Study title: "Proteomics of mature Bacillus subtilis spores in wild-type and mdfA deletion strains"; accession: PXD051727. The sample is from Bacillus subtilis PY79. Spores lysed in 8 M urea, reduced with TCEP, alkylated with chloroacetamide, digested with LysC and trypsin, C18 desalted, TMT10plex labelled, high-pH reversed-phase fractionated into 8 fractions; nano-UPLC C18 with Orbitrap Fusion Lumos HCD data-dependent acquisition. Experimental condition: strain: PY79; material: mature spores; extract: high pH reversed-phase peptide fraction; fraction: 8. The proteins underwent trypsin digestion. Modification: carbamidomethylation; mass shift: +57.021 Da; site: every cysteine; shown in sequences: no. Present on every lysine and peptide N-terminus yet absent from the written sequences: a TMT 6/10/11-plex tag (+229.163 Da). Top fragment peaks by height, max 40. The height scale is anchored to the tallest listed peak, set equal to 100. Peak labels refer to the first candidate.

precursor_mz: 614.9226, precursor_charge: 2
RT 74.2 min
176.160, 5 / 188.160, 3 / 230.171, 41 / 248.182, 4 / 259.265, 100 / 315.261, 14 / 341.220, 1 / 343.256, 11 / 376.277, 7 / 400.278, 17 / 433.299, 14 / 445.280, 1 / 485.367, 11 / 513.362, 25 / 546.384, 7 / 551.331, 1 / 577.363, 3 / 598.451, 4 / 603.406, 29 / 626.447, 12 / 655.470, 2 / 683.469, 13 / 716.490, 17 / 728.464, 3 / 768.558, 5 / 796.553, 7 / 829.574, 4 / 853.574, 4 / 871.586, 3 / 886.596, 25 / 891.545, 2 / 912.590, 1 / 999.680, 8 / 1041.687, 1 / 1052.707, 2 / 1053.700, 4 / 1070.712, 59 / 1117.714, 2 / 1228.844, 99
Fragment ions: y(1) 376.277, y(2) 433.299, y(3) 546.384, y(4) 603.406, y(5) 716.490, y(6) 829.574, y(7) 886.596, b(1) 343.256, b(2) 400.278, b(3) 513.362, b(4) 626.447, b(5) 683.469, b(6) 796.553, b(7) 853.574, a(1) 315.261, a(3) 485.367, a(4) 598.451, a(5) 655.470, a(6) 768.558, p 1228.844, int. GLIG 341.220, cleaved tag 230.171
Best match: IGLIGLGK (confidence 99%)
Modifications: only the fixed ones | Molecular formula: C52[13C]8H107N11[15N]2O13 | Calculated mass: 1227.8320 Da | Precursor mass error: -1.1 ppm | Intensity explained: 65% | Source protein: Putative 6-phosphogluconate dehydrogenase YqeC (yqeC, P54448) | Order not shown by the fragments: none